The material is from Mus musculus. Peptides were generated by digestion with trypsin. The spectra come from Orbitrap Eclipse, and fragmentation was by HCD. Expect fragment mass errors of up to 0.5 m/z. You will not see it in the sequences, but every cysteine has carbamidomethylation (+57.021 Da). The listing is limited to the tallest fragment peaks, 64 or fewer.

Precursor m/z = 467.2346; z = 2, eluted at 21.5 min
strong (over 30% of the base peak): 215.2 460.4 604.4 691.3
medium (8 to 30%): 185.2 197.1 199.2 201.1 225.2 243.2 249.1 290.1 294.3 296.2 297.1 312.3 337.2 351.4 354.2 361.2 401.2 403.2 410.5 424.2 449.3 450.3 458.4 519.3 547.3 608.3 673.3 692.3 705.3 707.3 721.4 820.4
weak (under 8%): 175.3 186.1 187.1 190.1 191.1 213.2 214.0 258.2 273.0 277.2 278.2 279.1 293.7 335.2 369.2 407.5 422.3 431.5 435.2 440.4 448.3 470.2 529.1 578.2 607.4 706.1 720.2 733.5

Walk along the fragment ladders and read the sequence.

With a charge of 2+, the precursor at m/z 467.2346 amounts to 932.455 Da as a neutral molecule.

y-ion ladder, read starting at the C-terminus, from H2O plus a proton (19.018):
y1 175.3: +156.3 = R
y2 290.1: +114.8 = D
y3 403.2: +113.1 = L/I
y4 460.4: +57.2 = G
y5 547.3: +86.9 = S
y6 604.4: +57.1 = G
y7 691.3: +86.9 = S
How far from the last y ion to MH+? 242.2 = a gap that fits E + L/I, or K/Q + N (order open)

Reading, N- to C-terminus: [gap 242.2]SGSGLDR (unresolved stretches are given as masses). Read L as L or I.

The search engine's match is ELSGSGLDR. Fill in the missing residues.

242.2 = EL (calculated 242.127)
The peptide's calculated mass is 932.456 Da.

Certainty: very strong, 99%
Marked peaks: y1 = 175.3; y2 = 290.1; y3 = 403.2; y4 = 460.4; y5 = 547.3; y6 = 604.4; y7 = 691.3; b2 = 243.2; y2-NH3 = 273.0; y7-H2O = 673.3; b2-H2O = 225.2; b4-H2O = 369.2; a2 = 215.2; p-H2O 2+ = 458.4; y7 isotope = 692.3